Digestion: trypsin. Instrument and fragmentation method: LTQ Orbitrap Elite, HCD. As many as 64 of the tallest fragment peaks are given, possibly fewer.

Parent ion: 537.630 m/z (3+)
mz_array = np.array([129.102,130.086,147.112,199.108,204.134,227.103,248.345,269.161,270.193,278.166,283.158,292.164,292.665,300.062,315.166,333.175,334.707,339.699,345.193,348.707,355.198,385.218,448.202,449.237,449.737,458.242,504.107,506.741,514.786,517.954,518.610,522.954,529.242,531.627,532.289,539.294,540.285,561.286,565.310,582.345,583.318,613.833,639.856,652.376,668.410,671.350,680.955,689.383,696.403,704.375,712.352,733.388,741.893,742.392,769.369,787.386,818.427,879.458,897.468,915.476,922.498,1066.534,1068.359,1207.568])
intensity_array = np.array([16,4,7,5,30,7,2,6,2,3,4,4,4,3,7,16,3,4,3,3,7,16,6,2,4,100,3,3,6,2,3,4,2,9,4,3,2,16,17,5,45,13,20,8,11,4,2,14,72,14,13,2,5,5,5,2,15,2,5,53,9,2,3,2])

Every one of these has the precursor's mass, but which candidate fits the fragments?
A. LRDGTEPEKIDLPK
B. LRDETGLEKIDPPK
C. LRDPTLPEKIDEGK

Answer: C
Match counts for b and y ions: 6 for A, 5 for B and 24 for C.

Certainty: 99%
Ion assignments: 129.102 is y1-H2O, 130.086 is y1-NH3, 147.112 is y1, 199.108 is PT internal, 204.134 is y2, 227.103 is PE internal, 270.193 is b2, 283.158 is b5-H2O^2, 292.164 is b5^2, 315.166 is y3-H2O, 333.175 is y3, 339.699 is b6-H2O^2, 345.193 is y6^2, 348.707 is b6^2, 355.198 is PEK internal, 385.218 is b3, 448.202 is y4, 449.237 is y8-H2O^2, 458.242 is y8^2, 514.786 is y9^2, 531.627 is parent-H2O^3, 561.286 is y5, 565.310 is y10^2, 582.345 is b10^2, 583.318 is b5, 613.833 is y11^2, 639.856 is b11^2, 668.410 is a6, 671.350 is y12^2, 689.383 is y6, 696.403 is b6, 704.375 is b12^2, 712.352 is PEKIDE internal, 818.427 is y7, 897.468 is y8-H2O, 915.476 is y8, 922.498 is b8